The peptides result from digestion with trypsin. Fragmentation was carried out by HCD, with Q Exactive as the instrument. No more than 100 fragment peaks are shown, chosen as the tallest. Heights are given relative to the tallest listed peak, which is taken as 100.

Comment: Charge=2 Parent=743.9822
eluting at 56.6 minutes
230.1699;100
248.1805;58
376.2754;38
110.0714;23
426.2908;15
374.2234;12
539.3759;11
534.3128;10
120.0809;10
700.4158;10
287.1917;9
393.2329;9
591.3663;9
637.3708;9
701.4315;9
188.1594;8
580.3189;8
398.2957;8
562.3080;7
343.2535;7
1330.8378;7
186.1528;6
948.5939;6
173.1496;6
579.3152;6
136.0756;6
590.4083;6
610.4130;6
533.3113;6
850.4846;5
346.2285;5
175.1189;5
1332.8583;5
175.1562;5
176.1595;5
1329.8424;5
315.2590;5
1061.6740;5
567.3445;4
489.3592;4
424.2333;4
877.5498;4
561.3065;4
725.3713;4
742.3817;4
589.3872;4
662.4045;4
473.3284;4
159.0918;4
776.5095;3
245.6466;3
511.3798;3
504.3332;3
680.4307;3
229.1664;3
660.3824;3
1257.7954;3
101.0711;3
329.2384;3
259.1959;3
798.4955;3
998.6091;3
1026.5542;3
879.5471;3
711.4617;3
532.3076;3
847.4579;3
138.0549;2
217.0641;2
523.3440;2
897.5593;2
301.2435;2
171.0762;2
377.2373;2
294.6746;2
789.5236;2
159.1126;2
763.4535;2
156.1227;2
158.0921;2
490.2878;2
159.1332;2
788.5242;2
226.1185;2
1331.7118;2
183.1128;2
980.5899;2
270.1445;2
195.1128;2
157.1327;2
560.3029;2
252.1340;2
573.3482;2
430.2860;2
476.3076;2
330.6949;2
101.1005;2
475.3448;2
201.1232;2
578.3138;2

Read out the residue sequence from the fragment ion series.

At charge 2+, a precursor m/z of 743.9822 gives a neutral mass of 1485.950 Da.

The y series is read from the C-terminus and starts from water plus a proton (19.018):
y1 376.2754: +357.2576 = K(+229.16)
y2 489.3592: +113.0838 = L/I
y3 590.4083: +101.0491 = T
y5 776.5095: +186.1012 = tentatively S + V, order unknown
y6 877.5498: +101.0403 = T
y7 948.5939: +71.0441 = A
y8 1061.6740: +113.0801 = L/I
MH+ exceeds the last y ion by 425.28, corresponding to tentatively P + V, after taking off the terminal +229.16, order unknown

b series | from N-terminus | start H+ (1.007):
b2 426.2908: +425.2835 = tentatively P + V, after taking off the terminal +229.16, order unknown
b3 539.3759: +113.0851 = L/I
b4 610.4130: +71.0371 = A
b5 711.4617: +101.0487 = T
b6 798.4955: +87.0338 = S
b7 897.5593: +99.0638 = V
b8 998.6091: +101.0498 = T
MH+ - H2O - last b ion: 470.34 = tentatively K(+229.16) + L/I, order unknown

Sequence with mass gaps: {425.2835}LATSVTLK(tmt). L stands for leucine or isoleucine, which have the same mass.

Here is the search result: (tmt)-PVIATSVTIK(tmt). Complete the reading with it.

Gap 425.2835 -> (tmt)-PV (425.284)
Its calculated mass is 1485.954 Da, and the precursor gives 1485.950.

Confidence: confident
Interpreted peaks: y1 = 376.28, y2 = 489.36, y3 = 590.41, y5 = 776.51, y6 = 877.55, y7 = 948.59, y8 = 1061.67, b2 = 426.29, b3 = 539.38, b4 = 610.41, b5 = 711.46, b6 = 798.50, b7 = 897.56, b8 = 998.61, b7-H2O = 879.55, b8-H2O = 980.59, a2 = 398.30, a3 = 511.38, intact tag = 230.17